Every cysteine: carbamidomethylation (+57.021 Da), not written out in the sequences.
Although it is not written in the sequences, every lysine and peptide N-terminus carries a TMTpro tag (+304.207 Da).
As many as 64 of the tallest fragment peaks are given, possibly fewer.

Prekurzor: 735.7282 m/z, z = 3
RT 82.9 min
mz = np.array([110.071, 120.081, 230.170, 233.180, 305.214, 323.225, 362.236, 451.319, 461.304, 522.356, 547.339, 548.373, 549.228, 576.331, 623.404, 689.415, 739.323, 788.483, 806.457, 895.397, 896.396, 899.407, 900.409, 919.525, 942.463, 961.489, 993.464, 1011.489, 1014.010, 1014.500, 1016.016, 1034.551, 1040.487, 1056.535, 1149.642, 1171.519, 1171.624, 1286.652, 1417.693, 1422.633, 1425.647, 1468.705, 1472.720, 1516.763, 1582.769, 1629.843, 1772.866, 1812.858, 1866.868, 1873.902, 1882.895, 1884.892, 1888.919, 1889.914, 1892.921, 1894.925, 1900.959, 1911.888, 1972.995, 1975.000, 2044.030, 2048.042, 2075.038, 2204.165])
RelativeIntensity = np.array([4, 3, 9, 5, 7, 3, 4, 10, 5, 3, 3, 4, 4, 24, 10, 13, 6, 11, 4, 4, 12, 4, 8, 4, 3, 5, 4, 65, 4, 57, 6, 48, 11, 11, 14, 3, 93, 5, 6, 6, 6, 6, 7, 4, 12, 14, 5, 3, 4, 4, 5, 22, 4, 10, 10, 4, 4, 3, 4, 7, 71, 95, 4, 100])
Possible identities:
1) GVDIVMDPLGGSDTAK and a sodium ion in place of a proton (+21.982 Da), position not fixed by the fragments (prob. 90%)
Protein: Synaptic vesicle membrane protein VAT-1 homolog (Vat1, Q3MIE4) | Location: 267-282 | Observed mass: 2204.163 Da
Interpreted peaks:
- tag ion, 305.214
- b1, 362.236
- y1, 451.319
- b2, 461.304
- y2, 522.356
- b3, 576.331
- y3, 623.404
- b4, 689.415
- b5, 788.483
- b6, 919.525
- b7, 1056.535
- y9, 1149.642
- y10, 1286.652
- y11, 1417.693
- y12, 1516.763
- b13, 1582.769
- y13, 1629.843

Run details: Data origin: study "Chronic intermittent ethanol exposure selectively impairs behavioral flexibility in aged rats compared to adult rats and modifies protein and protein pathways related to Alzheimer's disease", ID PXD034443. Derived from Rattus norvegicus. Recorded for this sample: material: hippocampus; time: aged (70 weeks old at start); tmt mix: ethanol gavage and water gavage rats; fraction: 24. Digestion protease: trypsin. MS instrument: Q Exactive HF.